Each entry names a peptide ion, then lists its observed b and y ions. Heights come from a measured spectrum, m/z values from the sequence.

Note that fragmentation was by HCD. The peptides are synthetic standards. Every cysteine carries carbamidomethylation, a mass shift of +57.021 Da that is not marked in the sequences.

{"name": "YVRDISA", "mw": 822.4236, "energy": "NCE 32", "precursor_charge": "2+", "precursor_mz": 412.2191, "ions": [[177.087, 37, "y_2"], [263.139, 4, "b_2"], [267.637, 17, "b_4++"], [330.687, 2, "y_6++"], [367.695, 3, "b_6++"], [419.240, 6, "b_3"], [534.267, 100, "b_4"], [561.299, 42, "y_5"], [647.351, 41, "b_5"], [660.367, 26, "y_6"], [734.383, 24, "b_6"]]}

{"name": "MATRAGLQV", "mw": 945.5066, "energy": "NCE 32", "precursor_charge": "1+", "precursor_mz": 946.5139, "ions": [[203.085, 29, "b_2"], [246.145, 26, "y_2"], [304.133, 24, "b_3"], [460.234, 100, "b_4"], [531.271, 44, "b_5"], [701.376, 35, "b_7"], [829.435, 80, "b_8"]]}

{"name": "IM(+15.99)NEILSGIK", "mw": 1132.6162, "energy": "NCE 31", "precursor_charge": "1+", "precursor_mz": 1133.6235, "ions": [[147.113, 5, "y_1"], [261.127, 9, "b_2"], [317.218, 11, "y_3"], [375.170, 6, "b_3"], [404.250, 83, "y_4"], [504.212, 66, "b_4"], [517.334, 100, "y_5"], [617.296, 68, "b_5"], [630.419, 49, "y_6"], [730.380, 30, "b_6"], [759.461, 10, "y_7"], [817.412, 14, "b_7"], [873.504, 33, "y_8"], [874.434, 42, "b_8"], [987.518, 46, "b_9"], [1020.539, 5, "y_9"]]}

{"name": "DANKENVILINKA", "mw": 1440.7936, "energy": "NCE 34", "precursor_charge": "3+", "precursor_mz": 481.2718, "ions": [[187.071, 17, "b_2"], [218.150, 44, "y_2"], [279.684, 5, "y_5++"], [301.114, 6, "b_3"], [332.193, 76, "y_3"], [336.226, 2, "y_6++"], [336.651, 10, "b_6++"], [386.185, 5, "b_7++"], [429.209, 10, "b_4"], [445.277, 66, "y_4"], [558.252, 19, "b_5"], [558.361, 100, "y_5"], [612.833, 2, "b_11++"], [671.445, 22, "y_6"], [672.295, 95, "b_6"], [770.513, 2, "y_7"], [771.363, 79, "b_7"], [884.447, 7, "b_8"]]}

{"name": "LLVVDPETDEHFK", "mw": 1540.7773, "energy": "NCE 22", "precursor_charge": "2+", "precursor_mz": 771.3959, "ions": [[147.113, 11, "y_1"], [227.175, 72, "b_2"], [294.181, 3, "y_2"], [326.244, 62, "b_3"], [425.312, 20, "b_4"], [431.240, 7, "y_3"], [501.730, 15, "y_8++"], [540.339, 47, "b_5"], [559.243, 13, "y_9++"], [560.283, 4, "y_4"], [608.778, 20, "y_10++"], [624.809, 3, "b_11++"], [658.312, 72, "y_11++"], [714.854, 16, "y_12++"], [982.509, 5, "b_9"], [1002.453, 100, "y_8"], [1117.480, 74, "y_9"], [1216.548, 53, "y_10"], [1248.611, 3, "b_11"], [1315.616, 20, "y_11"]]}

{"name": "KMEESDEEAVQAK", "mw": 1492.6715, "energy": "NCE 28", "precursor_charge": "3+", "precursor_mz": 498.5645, "ions": [[147.113, 21, "y_1"], [218.150, 25, "y_2"], [223.142, 4, "y_4++"], [258.661, 7, "y_5++"], [260.143, 6, "b_2"], [303.134, 3, "b_5++"], [346.208, 32, "y_3"], [389.185, 13, "b_3"], [445.277, 60, "y_4"], [516.314, 100, "y_5"], [518.228, 19, "b_4"], [605.260, 12, "b_5"], [645.357, 51, "y_6"], [720.287, 60, "b_6"], [774.399, 10, "y_7"], [889.426, 2, "y_8"], [978.372, 19, "b_8"], [1049.409, 6, "b_9"]]}

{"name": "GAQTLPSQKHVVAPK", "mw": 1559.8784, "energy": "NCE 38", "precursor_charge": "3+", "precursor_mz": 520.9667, "ions": [[129.066, 37, "b_2"], [147.113, 18, "y_1"], [244.166, 100, "y_2"], [257.124, 13, "b_3"], [315.203, 40, "y_3"], [325.703, 7, "y_6++"], [358.172, 9, "b_4"], [389.750, 1, "y_7++"], [414.271, 15, "y_4"], [453.780, 3, "y_8++"], [471.256, 1, "b_5"], [497.296, 20, "y_9++"], [513.340, 13, "y_5"], [545.822, 99, "y_10++"], [602.364, 11, "y_11++"], [650.398, 25, "y_6"], [652.888, 4, "y_12++"], [659.367, 2, "b_13++"], [778.493, 12, "y_7"], [906.552, 6, "y_8"], [993.584, 12, "y_9"], [1090.637, 23, "y_10"], [1203.721, 1, "y_11"]]}

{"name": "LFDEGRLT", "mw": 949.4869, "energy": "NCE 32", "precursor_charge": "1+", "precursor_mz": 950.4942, "ions": [[261.160, 6, "b_2"], [376.187, 14, "b_3"], [389.251, 2, "y_3"], [446.272, 34, "y_4"], [505.229, 6, "b_4"], [562.251, 1, "b_5"], [575.315, 100, "y_5"], [690.342, 16, "y_6"], [718.352, 50, "b_6"], [831.436, 14, "b_7"], [837.410, 3, "y_7"]]}